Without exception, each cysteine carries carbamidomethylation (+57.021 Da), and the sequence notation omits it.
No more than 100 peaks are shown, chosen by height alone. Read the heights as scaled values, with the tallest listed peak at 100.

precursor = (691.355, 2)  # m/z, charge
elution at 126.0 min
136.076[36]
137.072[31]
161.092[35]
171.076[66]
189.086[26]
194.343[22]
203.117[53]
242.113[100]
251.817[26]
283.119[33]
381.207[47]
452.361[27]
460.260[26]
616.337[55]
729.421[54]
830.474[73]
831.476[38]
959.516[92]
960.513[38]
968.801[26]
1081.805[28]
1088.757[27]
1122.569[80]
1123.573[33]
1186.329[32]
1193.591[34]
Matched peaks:
* 616.337 = y5
* 729.421 = y6
* 830.474 = y7
* 959.516 = y8
* 1122.569 = y9
* 1193.591 = y10
* 189.086 = b2
* 171.076 = b2-H2O
* 242.113 = b3-H2O
* 161.092 = a2
* 136.076 = imm. Y
* 831.476 = y7 M+1
* 960.513 = y8 M+1
* 1123.573 = y9 M+1
Peptide: TSAYETLNEVVR
ID confidence: very strong
Other contenders: -
Molecular formula: C59H96N16O22
Matched intensity: 67%
Source protein: Importin N-terminal domain-containing protein (LOC112284502, A9TD66)
Organism: Physcomitrium patens
Precursor neutral mass: 1380.695 Da

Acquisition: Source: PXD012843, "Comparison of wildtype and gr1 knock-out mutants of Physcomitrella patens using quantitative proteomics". The sample was prepared from Physcomitrium patens. Sample conditions: material: protonema; treatment: high light; time: 1 h; mixed genotypes: wild type background (plastid roGFP2 sensor line) and gr1 knockout. Enzyme: trypsin. The instrument in this experiment was Q Exactive; ions were fragmented by HCD.